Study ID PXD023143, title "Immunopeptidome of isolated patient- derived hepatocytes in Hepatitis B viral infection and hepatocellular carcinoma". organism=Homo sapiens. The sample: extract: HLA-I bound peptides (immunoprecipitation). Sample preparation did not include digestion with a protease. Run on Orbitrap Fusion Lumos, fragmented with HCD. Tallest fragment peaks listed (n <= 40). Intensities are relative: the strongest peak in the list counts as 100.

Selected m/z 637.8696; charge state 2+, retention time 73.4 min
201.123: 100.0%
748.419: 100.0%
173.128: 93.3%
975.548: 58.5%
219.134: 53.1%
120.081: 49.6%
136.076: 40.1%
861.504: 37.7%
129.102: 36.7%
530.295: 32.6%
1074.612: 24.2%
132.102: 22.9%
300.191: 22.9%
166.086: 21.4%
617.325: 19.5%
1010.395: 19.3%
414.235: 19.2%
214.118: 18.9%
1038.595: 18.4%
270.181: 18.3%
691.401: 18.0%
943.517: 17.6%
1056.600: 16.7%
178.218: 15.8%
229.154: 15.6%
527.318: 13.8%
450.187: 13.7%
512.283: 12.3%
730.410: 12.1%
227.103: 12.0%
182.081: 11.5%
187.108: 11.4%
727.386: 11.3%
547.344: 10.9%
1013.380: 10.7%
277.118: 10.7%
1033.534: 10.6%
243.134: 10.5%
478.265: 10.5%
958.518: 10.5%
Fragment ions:
y1 132.102
y2 219.134
y5 547.344
y7 691.401
y8 748.419
y9 861.504
y10 975.548
y11 1074.612
b2 201.123
b3 300.191
b4 414.235
b5 527.318
b10 943.517
b11 1056.600
y8-H2O 730.410
y10-NH3 958.518
b11-H2O 1038.595
a2 173.128
int. VN 214.118
Proposed peptide: SLVNLGGSKSISI (confidence 99%)
Precursor error: +0.4 ppm
Share of listed intensity explained: 63%
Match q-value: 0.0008
Source protein: Keratin, type II cytoskeletal 1 (KRT1, P04264)
Position in protein: 66-78
Observed mass: 1273.725 Da
Residues the ladder does not order: S1-L2, G7-S8, K9-S10